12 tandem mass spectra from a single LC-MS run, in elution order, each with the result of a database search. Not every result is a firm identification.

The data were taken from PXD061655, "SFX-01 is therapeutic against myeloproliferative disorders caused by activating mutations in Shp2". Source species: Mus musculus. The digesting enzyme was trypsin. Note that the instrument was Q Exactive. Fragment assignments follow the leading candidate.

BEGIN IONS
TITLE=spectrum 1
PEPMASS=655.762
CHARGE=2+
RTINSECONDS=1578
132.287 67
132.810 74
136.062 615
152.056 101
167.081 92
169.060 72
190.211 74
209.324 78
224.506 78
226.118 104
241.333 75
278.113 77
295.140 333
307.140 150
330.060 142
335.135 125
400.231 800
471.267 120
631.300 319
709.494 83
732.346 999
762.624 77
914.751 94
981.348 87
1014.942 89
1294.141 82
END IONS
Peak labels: 169.060 b2-H2O; 226.118 int(PQ); 400.231 y4; 471.267 y5; 631.300 y6; 732.346 y7
Putative peptide: EGS(+79.97)PQTC(+57.02)APAGR
Reliability: good, 90%

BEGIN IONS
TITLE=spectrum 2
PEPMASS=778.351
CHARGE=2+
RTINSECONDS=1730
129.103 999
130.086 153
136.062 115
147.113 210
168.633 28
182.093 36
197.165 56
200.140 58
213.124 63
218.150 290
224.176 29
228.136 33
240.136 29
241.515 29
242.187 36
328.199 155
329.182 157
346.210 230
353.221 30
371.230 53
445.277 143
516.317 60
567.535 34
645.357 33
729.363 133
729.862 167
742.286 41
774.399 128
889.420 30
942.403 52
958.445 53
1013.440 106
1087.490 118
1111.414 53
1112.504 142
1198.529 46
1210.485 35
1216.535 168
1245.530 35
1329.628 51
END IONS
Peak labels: 129.103 y1-H2O; 130.086 y1-NH3; 147.113 y1; 200.140 y2-H2O; 218.150 y2; 224.176 b2-H2O; 228.136 int(VQ); 242.187 b2; 328.199 y3-H2O; 329.182 y3-NH3; 346.210 y3; 353.221 b3-H2O; 371.230 b3; 445.277 y4; 516.317 y5; 645.357 y6; 729.363 prec-H3PO4++; 729.862 prec-H3PO4++ 13C; 774.399 y7; 889.420 y8; 942.403 b8-H3PO4; 958.445 y9-H3PO4; 1013.440 b9-H3PO4; 1087.490 y10-H3PO4; 1111.414 b9; 1112.504 b10-H3PO4; 1210.485 b10; 1216.535 y11-H3PO4; 1329.628 y12-H3PO4
Putative peptide: KIEES(+79.97)DEEAVQAK
Reliability: firm, 99%

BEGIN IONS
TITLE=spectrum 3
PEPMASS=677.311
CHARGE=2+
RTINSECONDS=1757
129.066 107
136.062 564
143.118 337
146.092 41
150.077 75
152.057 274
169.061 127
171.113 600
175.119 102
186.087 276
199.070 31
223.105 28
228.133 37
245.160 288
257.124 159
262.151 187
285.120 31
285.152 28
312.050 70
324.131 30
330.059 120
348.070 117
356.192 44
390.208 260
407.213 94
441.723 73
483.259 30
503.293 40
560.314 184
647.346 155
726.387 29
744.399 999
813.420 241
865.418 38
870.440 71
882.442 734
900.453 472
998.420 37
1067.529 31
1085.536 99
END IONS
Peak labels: 129.066 int(AG); 143.118 a2; 171.113 b2; 175.119 y1; 186.087 int(GQ); 228.133 b3; 257.124 int(AGQ); 262.151 y2; 356.192 b4; 390.208 y3; 407.213 y8-H3PO4++; 503.293 y4; 560.314 y5; 647.346 y6; 726.387 y7-H2O; 744.399 y7; 813.420 y8-H3PO4; 900.453 y9-H3PO4; 998.420 y9; 1085.536 y11-H3PO4
Putative peptide: VAGQSS(+79.97)PSGIQSR
Reliability: firm, 99%

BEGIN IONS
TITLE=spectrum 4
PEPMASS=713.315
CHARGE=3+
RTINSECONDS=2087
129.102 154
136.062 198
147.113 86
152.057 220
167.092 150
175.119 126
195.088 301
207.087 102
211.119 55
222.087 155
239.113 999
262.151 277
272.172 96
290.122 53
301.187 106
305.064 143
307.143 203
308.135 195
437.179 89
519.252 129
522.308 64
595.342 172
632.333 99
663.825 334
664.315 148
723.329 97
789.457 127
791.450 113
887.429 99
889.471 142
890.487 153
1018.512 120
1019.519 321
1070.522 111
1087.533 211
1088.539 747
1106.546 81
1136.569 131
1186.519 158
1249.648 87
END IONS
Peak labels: 129.102 y1-H2O; 147.113 y1; 207.087 b2-H3PO4; 290.122 y2-NH3; 305.064 b2; 307.143 y2; 723.329 y6
Putative peptide: HS(+79.97)PIKEEPC(+57.02)GSISETVC(+57.02)K
Reliability: tentative, 60%

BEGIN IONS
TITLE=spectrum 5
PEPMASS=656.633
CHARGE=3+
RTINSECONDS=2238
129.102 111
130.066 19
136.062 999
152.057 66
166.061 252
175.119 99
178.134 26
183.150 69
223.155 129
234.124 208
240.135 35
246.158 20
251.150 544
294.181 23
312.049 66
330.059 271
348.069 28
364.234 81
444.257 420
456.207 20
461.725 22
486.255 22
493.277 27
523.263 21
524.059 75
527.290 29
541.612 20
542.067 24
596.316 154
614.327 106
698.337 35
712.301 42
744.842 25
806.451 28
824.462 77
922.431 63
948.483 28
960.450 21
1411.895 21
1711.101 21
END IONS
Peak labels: 175.119 y1; 223.155 a2; 246.158 y2; 251.150 b2; 364.234 b3; 444.257 y4; 461.725 y8++; 486.255 int(IEKD); 493.277 b4; 523.263 b9-H3PO4++; 527.290 y5-H3PO4; 614.327 y6-H3PO4; 712.301 y6; 824.462 y8-H3PO4; 922.431 y8; 948.483 b8-H3PO4
Putative peptide: IHIEKDET(+79.97)PLST(+79.97)PTAR
Reliability: good, 85%
Not ruled out: IHIEKDET(+79.97)PLS(+79.97)TPTAR [speculative, 10%]
Too few site-determining ions to place the modification firmly.

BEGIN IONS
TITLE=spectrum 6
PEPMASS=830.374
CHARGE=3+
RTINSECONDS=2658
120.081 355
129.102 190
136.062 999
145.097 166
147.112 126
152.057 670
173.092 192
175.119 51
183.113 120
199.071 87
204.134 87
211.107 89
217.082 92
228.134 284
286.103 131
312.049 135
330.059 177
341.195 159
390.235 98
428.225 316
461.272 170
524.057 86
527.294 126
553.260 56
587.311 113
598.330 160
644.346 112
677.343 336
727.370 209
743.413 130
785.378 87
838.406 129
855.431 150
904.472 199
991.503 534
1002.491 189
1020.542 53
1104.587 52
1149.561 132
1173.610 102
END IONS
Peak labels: 120.081 Imm-F; 129.102 y1-H2O; 147.112 y1; 204.134 y2; 211.107 b2-NH3; 228.134 b2; 341.195 y3; 428.225 y4; 527.294 y5; 587.311 b6; 598.330 y6; 727.370 y7; 785.378 b8-H3PO4; 838.406 y8-NH3; 855.431 y8; 1002.491 y9; 1149.561 y10
Putative peptide: INSSGKES(+79.97)PGSSEFFQEAVSHGK
Reliability: fair, 65%
Not ruled out: INSSGKESPGS(+79.97)SEFFQEAVSHGK [speculative, 10%]; INSSGKESPGSS(+79.97)EFFQEAVSHGK [speculative, 10%]; INS(+79.97)SGKESPGSSEFFQEAVSHGK [speculative, 5%]
Too few site-determining ions to place the modification firmly.

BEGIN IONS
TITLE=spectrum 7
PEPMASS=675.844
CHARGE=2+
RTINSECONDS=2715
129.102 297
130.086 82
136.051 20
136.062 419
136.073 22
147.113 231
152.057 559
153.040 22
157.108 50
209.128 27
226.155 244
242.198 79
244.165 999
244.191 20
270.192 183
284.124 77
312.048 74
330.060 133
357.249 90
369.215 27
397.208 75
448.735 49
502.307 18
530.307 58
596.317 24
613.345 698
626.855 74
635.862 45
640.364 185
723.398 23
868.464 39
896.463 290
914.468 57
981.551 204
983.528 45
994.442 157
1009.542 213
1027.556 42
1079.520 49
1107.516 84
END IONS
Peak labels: 129.102 y1-H2O; 130.086 y1-NH3; 147.113 y1; 226.155 y2-H2O; 242.198 a2; 244.165 y2; 270.192 b2; 284.124 int(PGE); 357.249 y3; 397.208 int(PGEI); 448.735 b8-H3PO4++; 530.307 b4; 613.345 b5-H3PO4; 626.855 prec-H3PO4++; 640.364 y6; 723.398 y7-H3PO4; 896.463 b8-H3PO4; 994.442 b8; 1009.542 b9-H3PO4; 1079.520 a9; 1107.516 b9
Putative peptide: RIPYT(+79.97)PGEIPK
Reliability: firm, 99%

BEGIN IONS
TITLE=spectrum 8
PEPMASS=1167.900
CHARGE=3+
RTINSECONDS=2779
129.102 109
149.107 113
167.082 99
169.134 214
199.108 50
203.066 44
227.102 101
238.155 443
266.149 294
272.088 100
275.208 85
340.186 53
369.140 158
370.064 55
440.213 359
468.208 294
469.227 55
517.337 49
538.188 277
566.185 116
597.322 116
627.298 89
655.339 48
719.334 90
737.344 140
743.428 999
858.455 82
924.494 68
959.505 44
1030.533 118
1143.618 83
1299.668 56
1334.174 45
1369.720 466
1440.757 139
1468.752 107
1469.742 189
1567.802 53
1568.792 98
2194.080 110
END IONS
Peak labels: 129.102 y1-H2O; 199.108 int(PT); 203.066 b2; 227.102 int(PE); 272.088 b3-H3PO4; 275.208 y2; 340.186 int(PEL); 369.140 b4-H3PO4; 370.064 b3; 468.208 b5-H3PO4; 469.227 int(PELE); 517.337 y4; 538.188 a5; 566.185 b5; 597.322 int(PELEK); 627.298 int(PELATD); 737.344 b8-H3PO4; 743.428 y6; 858.455 y7; 959.505 y8; 1030.533 y9; 1143.618 y10; 1334.174 y26++; 1369.720 y12; 1440.757 y13; 1468.752 y29++
Putative peptide: SDS(+79.97)PVPTAPTSSGPKPSTTSVAPELATDPELEKK
Reliability: good, 90%

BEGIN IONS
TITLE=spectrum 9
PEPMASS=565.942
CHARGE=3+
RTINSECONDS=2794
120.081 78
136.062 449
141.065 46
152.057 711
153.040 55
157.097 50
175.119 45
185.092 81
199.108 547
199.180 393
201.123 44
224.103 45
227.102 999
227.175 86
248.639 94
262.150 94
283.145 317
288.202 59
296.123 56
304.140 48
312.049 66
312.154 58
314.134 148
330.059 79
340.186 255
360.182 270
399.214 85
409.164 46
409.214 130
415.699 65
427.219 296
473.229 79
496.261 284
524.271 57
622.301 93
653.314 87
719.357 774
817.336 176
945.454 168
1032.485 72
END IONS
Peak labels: 157.097 int(SP-CO); 175.119 y1; 185.092 int(SP); 199.108 int(PE-CO); 199.180 a2; 201.123 int(LS); 227.102 int(PE); 227.175 b2; 248.639 y4++; 262.150 y2; 283.145 y5-H3PO4++; 296.123 int(SPE-H2O); 314.134 int(SPE); 340.186 int(LPE); 360.182 y7-H3PO4++; 399.214 y3; 409.164 y7++; 427.219 int(PELS); 473.229 y9-H3PO4++; 496.261 y4; 524.271 int(PELSP); 622.301 y6-H3PO4; 653.314 int(PELSPE); 719.357 y7-H3PO4; 817.336 y7; 945.454 y9-H3PO4; 1032.485 y10-H3PO4
Putative peptide: LLPELSPEPGS(+79.97)PHSR
Reliability: firm, 99%

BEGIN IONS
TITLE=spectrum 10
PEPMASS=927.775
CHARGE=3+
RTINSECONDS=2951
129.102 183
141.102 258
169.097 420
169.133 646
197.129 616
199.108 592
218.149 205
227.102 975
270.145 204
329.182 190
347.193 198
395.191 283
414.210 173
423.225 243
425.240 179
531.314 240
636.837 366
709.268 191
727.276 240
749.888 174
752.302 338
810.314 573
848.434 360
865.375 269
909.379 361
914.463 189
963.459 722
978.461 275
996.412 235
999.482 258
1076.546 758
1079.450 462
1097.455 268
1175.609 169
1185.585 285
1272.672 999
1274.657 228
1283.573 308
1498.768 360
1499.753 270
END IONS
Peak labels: 129.102 y1-H2O; 141.102 int(PA-CO); 169.097 int(PA); 169.133 int(PV-CO); 197.129 int(PV); 199.108 int(TP); 218.149 y2; 227.102 int(PE); 270.145 int(TPA); 329.182 y3-H2O; 347.193 y3; 395.191 int(PAPE); 414.210 b4-H3PO4; 423.225 int(PEPV); 425.240 int(PVID); 531.314 y5; 636.837 y12++; 709.268 b6-H2O; 727.276 b6; 749.888 y14++; 810.314 b7-H2O; 848.434 y8; 909.379 b8-H2O; 963.459 y9; 996.412 b9-H2O; 1076.546 y10; 1097.455 b10-H2O; 1175.609 y11; 1185.585 b12-H3PO4; 1272.672 y12; 1283.573 b12; 1498.768 y14
Putative peptide: RSS(+79.97)TSQTVSTPAPEPVIDSTEAIEAK
Reliability: speculative, 35%
Not ruled out: RS(+79.97)STSQTVSTPAPEPVIDSTEAIEAK [speculative, 30%]; RSST(+79.97)SQTVSTPAPEPVIDSTEAIEAK [speculative, 10%]; RSSTS(+79.97)QTVSTPAPEPVIDSTEAIEAK [speculative, 10%]
Too few site-determining ions to place the modification firmly.

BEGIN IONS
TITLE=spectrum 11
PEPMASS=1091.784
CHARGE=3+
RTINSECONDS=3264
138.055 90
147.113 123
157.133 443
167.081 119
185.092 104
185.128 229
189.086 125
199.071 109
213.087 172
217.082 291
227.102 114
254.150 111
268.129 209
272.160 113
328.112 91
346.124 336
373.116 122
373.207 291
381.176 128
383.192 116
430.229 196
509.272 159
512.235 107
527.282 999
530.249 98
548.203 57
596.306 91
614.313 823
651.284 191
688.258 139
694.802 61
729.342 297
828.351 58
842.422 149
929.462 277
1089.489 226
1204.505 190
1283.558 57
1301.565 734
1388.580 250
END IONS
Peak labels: 147.113 y1; 157.133 a2; 167.081 int(SP-H2O); 185.092 int(SP); 185.128 b2; 189.086 int(TS); 199.071 int(SE-H2O); 213.087 int(PD); 217.082 int(SE); 227.102 int(PE); 254.150 b3-H2O; 272.160 b3; 328.112 int(SEE-H2O); 346.124 int(SEE); 373.116 int(PDC(+57.02)); 373.207 y3; 381.176 int(PGPE); 383.192 b4-H2O; 430.229 y4; 509.272 y5-H2O; 512.235 b5-H2O; 527.282 y5; 530.249 b5; 596.306 y6-H2O; 614.313 y6; 651.284 y12++; 688.258 int(PDC(+57.02)SLD); 694.802 y13++; 729.342 y7; 842.422 y8; 929.462 y9; 1089.489 y10; 1204.505 y11; 1283.558 y12-H2O; 1301.565 y12
Putative peptide: ALSEEMGDTLEEGSAS(+79.97)PTSPDC(+57.02)SLDSPGPEK
Reliability: good, 85%
Not ruled out: ALSEEMGDTLEEGS(+79.97)ASPTSPDC(+57.02)SLDSPGPEK [speculative, 5%]; ALSEEMGDT(+79.97)LEEGSASPTSPDC(+57.02)SLDSPGPEK [speculative, 5%]
Too few site-determining ions to place the modification firmly.

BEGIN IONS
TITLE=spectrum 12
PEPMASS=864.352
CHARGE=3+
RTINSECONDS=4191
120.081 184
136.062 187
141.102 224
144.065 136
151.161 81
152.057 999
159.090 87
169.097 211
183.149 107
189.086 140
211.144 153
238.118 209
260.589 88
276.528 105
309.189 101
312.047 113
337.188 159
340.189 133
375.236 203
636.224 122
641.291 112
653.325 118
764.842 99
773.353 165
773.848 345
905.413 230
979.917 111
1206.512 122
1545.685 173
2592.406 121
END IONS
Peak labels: 159.090 Imm-W; 340.189 int(PLE); 375.236 y3; 641.291 int(PLEWD); 653.325 y5; 764.842 y12-NH3++; 773.353 y12++; 905.413 y7; 1206.512 y9; 1545.685 y12
Putative peptide: DT(+79.97)PAS(+79.97)VDSIPLEWDHDYDLSR
Reliability: tentative, 45%
Not ruled out: DT(+79.97)PASVDS(+79.97)IPLEWDHDYDLSR [speculative, 25%]; DTPAS(+79.97)VDS(+79.97)IPLEWDHDYDLSR [speculative, 15%]
Too few site-determining ions to place the modification firmly.